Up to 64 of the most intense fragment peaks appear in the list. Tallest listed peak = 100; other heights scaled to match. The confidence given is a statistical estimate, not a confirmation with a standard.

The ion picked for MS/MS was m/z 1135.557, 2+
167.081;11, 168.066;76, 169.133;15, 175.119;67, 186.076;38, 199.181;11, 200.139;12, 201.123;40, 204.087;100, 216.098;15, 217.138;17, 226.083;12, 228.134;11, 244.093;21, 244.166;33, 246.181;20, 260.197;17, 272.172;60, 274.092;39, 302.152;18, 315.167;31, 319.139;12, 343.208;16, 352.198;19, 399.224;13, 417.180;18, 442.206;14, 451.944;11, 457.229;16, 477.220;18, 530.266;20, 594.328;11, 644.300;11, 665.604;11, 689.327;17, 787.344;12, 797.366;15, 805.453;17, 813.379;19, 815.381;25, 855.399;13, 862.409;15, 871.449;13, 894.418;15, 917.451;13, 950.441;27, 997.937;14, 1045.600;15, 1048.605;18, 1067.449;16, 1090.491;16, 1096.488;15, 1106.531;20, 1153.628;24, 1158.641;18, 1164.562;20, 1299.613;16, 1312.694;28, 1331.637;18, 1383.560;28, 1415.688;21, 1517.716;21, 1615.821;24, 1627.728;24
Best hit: IMGLDLPDGGHLTHGYMTDVK
Conf.: good
Chemical formula: C99H156N26O31S2
Matched intensity: 16%
Backbone bonds with an ion: 8 of 20
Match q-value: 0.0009
Observed mass: 2269.099 Da
Order taken from the database: I1-G3, L4-D5, P7-D8, G9-H11, L12-T13, G15-D19, V20-K21
Peak identities: 217.138: a2; 246.181: y2; 302.152: b3; 530.266: b5; 813.379: y7; 862.409: y16-NH3++; 950.441: y8; 1106.531: b11; 1164.562: y10; 1415.688: y13; 1627.728: y15

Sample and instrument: The sample material stems from Ovis aries. Conditions of this sample: material: primary lymphatic muscle cells (cultured); medium: DMEM high glucose with 10% fetal bovine serum; pooling: cells pooled from three sheep by leg of origin. The proteins had been digested by trypsin. The mass spectrometer was Q Exactive.